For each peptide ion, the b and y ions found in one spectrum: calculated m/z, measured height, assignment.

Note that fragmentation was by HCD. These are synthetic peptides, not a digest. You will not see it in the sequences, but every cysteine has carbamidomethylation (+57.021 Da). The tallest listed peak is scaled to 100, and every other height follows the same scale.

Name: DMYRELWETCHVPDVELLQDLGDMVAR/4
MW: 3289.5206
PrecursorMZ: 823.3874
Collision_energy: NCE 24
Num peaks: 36
175.119 7 y1
246.156 13 y2
345.224 8 y3
381.202 3 y7++
438.716 1 y8++
476.265 13 y4
497.726 1 b7++
502.745 12 y9++
559.287 7 y10++
591.292 19 y5
611.596 1 b14+++
615.829 2 y11++
644.619 1 b15+++
648.313 100 y6
687.633 8 b16+++
725.328 7 b17+++
761.397 31 y7
763.022 5 b18+++
808.366 1 b6
810.850 12 b12++
844.051 8 b20+++
876.424 58 y8
916.890 15 b14++
966.424 19 b15++
994.445 2 b7
1004.483 41 y9
1015.492 1 y25+++
1030.946 96 b16++
1087.488 93 b17++
1117.567 7 y10
1144.030 35 b18++
1208.059 4 b19++
1230.651 1 y11
1265.573 16 b20++
1408.139 2 b23++
1620.693 4 b12

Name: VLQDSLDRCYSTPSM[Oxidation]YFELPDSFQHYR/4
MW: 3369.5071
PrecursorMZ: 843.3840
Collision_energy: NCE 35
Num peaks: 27
175.119 19 y1
213.160 19 b2
238.124 3 y3++
338.182 13 y2
341.218 6 b3
419.204 8 y6++
456.245 2 b4
475.241 13 y3
476.717 2 y7++
525.244 43 y8++
581.786 7 y9++
603.300 8 y4
644.958 5 y15+++
750.368 7 y5
837.400 33 y6
918.406 4 y14++
952.427 14 y7
966.927 4 b16++
966.933 4 y15++
1049.480 100 y8
1087.520 4 b9
1162.564 19 y9
1250.583 5 b10
1291.607 18 y10
1337.615 6 b11
1438.663 21 b12
1438.675 21 y11

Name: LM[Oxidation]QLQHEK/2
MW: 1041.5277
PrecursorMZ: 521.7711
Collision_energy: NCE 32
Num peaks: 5
261.127 56 b2
413.214 35 y3
465.229 85 y7++
654.357 34 y5
782.416 100 y6

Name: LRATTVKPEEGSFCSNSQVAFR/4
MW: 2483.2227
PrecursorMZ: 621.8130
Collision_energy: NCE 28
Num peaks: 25
175.119 6 y1
322.187 6 y2
354.195 2 y6++
393.224 26 y3
423.898 2 b12+++
492.293 31 y4
543.325 2 b5
563.317 2 b10++
591.828 4 b11++
593.289 3 b16+++
608.282 3 y10++
620.352 15 y5
622.300 100 b17+++
635.344 21 b12++
642.393 17 b6
707.383 17 y6
708.878 29 b13++
770.488 9 b7
788.893 14 b14++
821.426 7 y7
832.409 9 b15++
889.431 9 b16++
908.458 9 y8
932.947 3 b17++
996.976 3 b18++

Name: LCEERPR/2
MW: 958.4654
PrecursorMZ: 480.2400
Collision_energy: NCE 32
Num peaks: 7
175.119 31 y1
272.172 42 y2
274.122 28 b2
279.161 40 y4++
423.698 100 y6++
428.273 28 y3
686.358 29 y5

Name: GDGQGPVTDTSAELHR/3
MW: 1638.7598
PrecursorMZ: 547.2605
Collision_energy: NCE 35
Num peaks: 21
173.056 63 b2
175.119 96 y1
230.077 28 b3
312.178 41 y2
313.174 14 y5++
356.690 14 y6++
358.136 14 b4
407.214 22 y7++
425.262 41 y3
464.728 13 y8++
515.252 50 y9++
554.305 73 y4
564.786 10 y10++
613.312 71 y11++
625.342 86 y5
641.823 61 y12++
712.374 100 y6
734.363 21 y14++
813.421 65 y7
928.448 64 y8
1029.496 100 y9

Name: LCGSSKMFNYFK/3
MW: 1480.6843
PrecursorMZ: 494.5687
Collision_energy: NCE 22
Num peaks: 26
147.113 2 y1
274.122 20 b2
294.181 2 y2
317.155 1 b6++
331.143 1 b3
359.682 1 y5++
382.675 1 b7++
418.175 1 b4
425.202 2 y6++
456.209 1 b8++
505.208 1 b5
513.231 1 b9++
532.765 2 y8++
571.287 2 y4
576.281 3 y9++
594.762 1 b10++
604.792 100 y10++
668.297 1 b11++
684.807 65 y11++
718.356 4 y5
764.343 1 b7
849.396 3 y6
977.491 1 y7
1025.454 1 b9
1064.523 1 y8
1188.518 1 b10

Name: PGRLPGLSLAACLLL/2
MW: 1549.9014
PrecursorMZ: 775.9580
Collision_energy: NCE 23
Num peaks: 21
245.186 10 y2
311.183 3 b3
358.270 3 y3
424.267 13 b4
481.793 3 b10++
517.311 6 b11++
518.301 6 y4
589.338 4 y5
597.327 48 b12++
653.869 96 b13++
691.425 10 b7
710.411 100 b14++
773.459 2 y7
778.457 4 b8
891.541 12 b9
962.578 13 b10
1033.615 14 b11
1127.649 9 y11
1193.646 7 b12
1306.730 11 b13
1419.814 2 b14